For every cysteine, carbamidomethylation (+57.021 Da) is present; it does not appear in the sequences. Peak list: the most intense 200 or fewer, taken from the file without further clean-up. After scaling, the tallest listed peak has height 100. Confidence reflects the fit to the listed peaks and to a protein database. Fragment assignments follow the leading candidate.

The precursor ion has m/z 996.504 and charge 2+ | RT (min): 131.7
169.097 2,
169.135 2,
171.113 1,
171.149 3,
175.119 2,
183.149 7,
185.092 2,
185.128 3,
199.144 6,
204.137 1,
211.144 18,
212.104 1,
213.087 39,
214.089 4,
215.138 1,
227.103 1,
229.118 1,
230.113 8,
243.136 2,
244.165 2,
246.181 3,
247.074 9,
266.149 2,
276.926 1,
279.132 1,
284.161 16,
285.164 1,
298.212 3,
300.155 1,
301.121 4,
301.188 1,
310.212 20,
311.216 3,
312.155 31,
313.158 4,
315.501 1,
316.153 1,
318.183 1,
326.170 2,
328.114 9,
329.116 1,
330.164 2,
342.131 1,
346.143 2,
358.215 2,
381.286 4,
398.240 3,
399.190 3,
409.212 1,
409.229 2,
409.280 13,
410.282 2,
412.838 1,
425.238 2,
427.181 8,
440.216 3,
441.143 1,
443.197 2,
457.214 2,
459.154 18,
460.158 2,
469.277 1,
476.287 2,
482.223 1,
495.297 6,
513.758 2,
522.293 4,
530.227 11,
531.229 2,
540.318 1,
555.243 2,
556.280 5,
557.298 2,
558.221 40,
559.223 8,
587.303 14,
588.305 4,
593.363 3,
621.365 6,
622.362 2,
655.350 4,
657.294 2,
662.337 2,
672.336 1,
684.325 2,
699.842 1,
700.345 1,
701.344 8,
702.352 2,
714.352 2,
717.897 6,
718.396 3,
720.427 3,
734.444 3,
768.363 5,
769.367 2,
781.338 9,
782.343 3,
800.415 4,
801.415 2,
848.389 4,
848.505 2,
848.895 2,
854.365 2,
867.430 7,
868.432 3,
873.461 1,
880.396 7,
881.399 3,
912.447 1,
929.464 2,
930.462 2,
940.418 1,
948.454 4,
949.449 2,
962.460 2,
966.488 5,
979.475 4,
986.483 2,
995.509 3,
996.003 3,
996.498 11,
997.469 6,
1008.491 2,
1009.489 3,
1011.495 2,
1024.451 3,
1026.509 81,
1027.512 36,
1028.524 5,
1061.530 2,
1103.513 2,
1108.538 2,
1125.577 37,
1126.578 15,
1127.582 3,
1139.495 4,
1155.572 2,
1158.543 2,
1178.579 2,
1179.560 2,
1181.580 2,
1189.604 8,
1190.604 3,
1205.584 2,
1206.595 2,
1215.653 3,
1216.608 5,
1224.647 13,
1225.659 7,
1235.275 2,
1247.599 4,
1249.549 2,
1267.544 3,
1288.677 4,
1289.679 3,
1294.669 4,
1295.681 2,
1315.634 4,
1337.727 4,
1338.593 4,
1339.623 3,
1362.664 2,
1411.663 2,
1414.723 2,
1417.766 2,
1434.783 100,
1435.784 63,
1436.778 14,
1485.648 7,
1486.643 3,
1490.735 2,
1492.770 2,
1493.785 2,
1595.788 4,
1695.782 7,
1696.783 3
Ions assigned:
ion	m/z
y2 +VK	246.181
y5 +PED	587.303
y6 +N	701.344
y7 +V	800.415
y8 +E	929.464
y9 +P	1026.509
y9++	513.758
y10 +V	1125.577
y11 +V	1224.647
y12 +L	1337.727
y13 +P	1434.783
y13++	717.897
y16++ +PDV	873.461
b2 +MD	247.074
b4 +PD	459.154
b5 +V	558.221
b7 +PL	768.363
b8 +V	867.430
b9 +V	966.488
y6-NH3	684.325
y9-H2O	1008.491
y9-NH3	1009.489
y13-NH3	1417.766
b4-H2O	441.143
a5	530.227
parent++	996.498
int. VV-CO	171.149
int. PL-CO	183.149
int. DP-CO	185.092
int. VV	199.144
int. PL	211.144
int. NP	212.104
int. DP	213.087
int. PE	227.103
int. EV	229.118
int. VPL	310.212
int. PDV	312.155
int. VPE	326.170
int. DPD	328.114
int. PED	342.131
int. VPLV	409.280
int. DVPL	425.238
int. DPDV	427.181
int. PEVN	440.216
int. PDVPL	522.293
int. PDVPLV	621.365
int. DP iso1	214.089
int. VPL iso1	311.216
int. PDV iso1	313.158
int. DPD iso1	329.116
int. VPLV iso1	410.282
b4 iso1	460.158
a5 iso1	531.229
b5 iso1	559.223
y5 iso1	588.305
int. PDVPLV iso1	622.362
y6 iso1	702.352
y13++ iso1	718.396
b7 iso1	769.367
y7 iso1	801.415
b8 iso1	868.432
y8 iso1	930.462
y9 iso1	1027.512
y9 iso2	1028.524
y10 iso1	1126.578
y10 iso2	1127.582
y11 iso1	1225.659
y13 iso1	1435.784
y13 iso2	1436.778
Assignment: MDPDVPLVVPEVNPEDVK - near certain
PTMs: none | Monoisotopic mass: 1990.9921 Da | Bond coverage: 12 of 17 | Protein's organism: Aquifex aeolicus | Measured neutral mass: 1990.993 Da | Order taken from the database: M1-D2, P3-D4, P14-D16, V17-K18

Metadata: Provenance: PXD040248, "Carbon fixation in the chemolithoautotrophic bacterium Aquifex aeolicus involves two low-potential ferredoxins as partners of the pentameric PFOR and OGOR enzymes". The sample is from Aquifex aeolicus. Experimental condition: strain: VF5; material: cells; medium: SME mineral medium with thiosulfate under H2/CO2; time: late exponential phase; extract: total protein extract (5% SDS), S-Trap digestion. Proteolytic enzyme: trypsin. Note that the data were acquired on Q Exactive with HCD fragmentation.